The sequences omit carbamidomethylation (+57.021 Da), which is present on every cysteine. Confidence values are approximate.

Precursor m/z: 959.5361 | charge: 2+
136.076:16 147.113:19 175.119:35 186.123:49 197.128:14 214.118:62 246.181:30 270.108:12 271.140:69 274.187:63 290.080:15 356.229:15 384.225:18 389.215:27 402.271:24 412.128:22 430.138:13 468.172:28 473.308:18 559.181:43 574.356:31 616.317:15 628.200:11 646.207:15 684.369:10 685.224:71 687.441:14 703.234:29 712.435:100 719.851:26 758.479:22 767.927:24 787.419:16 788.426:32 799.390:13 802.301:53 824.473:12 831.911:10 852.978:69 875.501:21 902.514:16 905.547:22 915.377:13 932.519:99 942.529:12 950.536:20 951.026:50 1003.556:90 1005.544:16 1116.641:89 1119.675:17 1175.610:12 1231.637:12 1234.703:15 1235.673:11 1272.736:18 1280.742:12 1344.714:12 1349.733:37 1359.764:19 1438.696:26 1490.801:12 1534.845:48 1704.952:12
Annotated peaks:
y_1 +K	147.113
y_2 +V	246.181
y_4 +GV	402.271
y_5 +A	473.308
y_6 +T	574.356
y_7 +L	687.441
y_8 +A	758.479
y_9 +F	905.547
y_11 +TL	1119.675
y_12 +D	1234.703
y_13 +D	1349.733
y_15 +GK	1534.845
y_15++	767.927
y_16++ +I	824.473
y_17 +G	1704.952
y_17++	852.978
y_18++ +V	902.514
b_2 +NV	214.118
b_3 +G	271.140
b_4 +I	384.225
b_7 +GKD	684.369
b_8 +D	799.390
b_12	1231.637
b_12++	616.317
b_13 +L	1344.714
b_16++ +TAG	787.419
a_2	186.123
a_4	356.229
precursor-H2O++	950.536
precursor-NH3++	951.026
Leading candidate: NVGIGKDDTLFALTAGVVK - 99%
Formula: C86H144N22O27
Matched intensity: 42%
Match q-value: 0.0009
Neutral mass: 1917.058 Da

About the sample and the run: Recorded for this sample: organism: Synechococcus; treatment: cyanophage infection. Digest: trypsin. Run on Q Exactive, fragmented with HCD.